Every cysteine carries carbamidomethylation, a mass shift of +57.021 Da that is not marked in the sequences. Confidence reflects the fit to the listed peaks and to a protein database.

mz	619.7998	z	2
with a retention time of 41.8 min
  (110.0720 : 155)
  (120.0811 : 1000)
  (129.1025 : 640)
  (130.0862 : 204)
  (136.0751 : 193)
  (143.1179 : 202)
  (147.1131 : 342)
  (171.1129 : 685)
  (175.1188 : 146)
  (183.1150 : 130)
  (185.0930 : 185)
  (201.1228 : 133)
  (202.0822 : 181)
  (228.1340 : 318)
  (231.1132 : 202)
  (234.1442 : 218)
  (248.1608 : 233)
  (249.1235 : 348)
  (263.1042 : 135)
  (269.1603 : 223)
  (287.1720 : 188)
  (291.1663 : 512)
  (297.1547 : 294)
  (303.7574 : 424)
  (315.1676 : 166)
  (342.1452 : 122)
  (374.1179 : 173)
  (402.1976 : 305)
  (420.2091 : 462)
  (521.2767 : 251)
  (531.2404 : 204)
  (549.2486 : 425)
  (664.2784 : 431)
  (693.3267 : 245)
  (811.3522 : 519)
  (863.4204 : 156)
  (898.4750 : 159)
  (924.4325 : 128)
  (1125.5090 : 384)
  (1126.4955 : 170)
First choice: IGGSLFDEEGSK
Est. probability: 99%
Modifications: none
Calculated monoisotopic mass: 1237.5826 Da
Error: +1.9 ppm
Backbone bonds with an ion: 11 of 11
Protein match: Phosphoglycerate kinase (Pgk, Q01604)
Precursor neutral mass: 1237.585 Da
Order not fixed by the main ion series: none
Explained peaks:
  (110.0720 : 155) n/a
  (120.0811 : 1000) imm F
  (129.1025 : 640) y1-H2O
  (130.0862 : 204) y1-NH3
  (136.0751 : 193) n/a
  (143.1179 : 202) a2
  (147.1131 : 342) y1
  (171.1129 : 685) b2
  (175.1188 : 146) n/a
  (183.1150 : 130) internal SL-H2O
  (185.0930 : 185) n/a
  (201.1228 : 133) internal SL
  (202.0822 : 181) internal GGS
  (228.1340 : 318) b3
  (231.1132 : 202) n/a
  (234.1442 : 218) y2
  (248.1608 : 233) n/a
  (249.1235 : 348) n/a
  (263.1042 : 135) internal FD
  (269.1603 : 223) n/a
  (287.1720 : 188) a4
  (291.1663 : 512) y3
  (297.1547 : 294) b4-H2O
  (303.7574 : 424) n/a
  (315.1676 : 166) b4
  (342.1452 : 122) n/a
  (374.1179 : 173) internal DEE
  (402.1976 : 305) y4-H2O
  (420.2091 : 462) y4
  (521.2767 : 251) n/a
  (531.2404 : 204) y5-H2O
  (549.2486 : 425) y5
  (664.2784 : 431) y6
  (693.3267 : 245) n/a
  (811.3522 : 519) y7
  (863.4204 : 156) n/a
  (898.4750 : 159) n/a
  (924.4325 : 128) y8
  (1125.5090 : 384) y11
  (1126.4955 : 170) n/a

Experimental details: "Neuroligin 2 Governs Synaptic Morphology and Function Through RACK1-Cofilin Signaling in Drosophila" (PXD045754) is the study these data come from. Derived from Drosophila melanogaster. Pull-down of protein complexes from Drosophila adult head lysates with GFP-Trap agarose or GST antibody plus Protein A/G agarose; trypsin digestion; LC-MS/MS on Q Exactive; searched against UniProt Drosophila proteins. For digestion, trypsin was used. Instrument used: Q Exactive. Fragmentation used: HCD.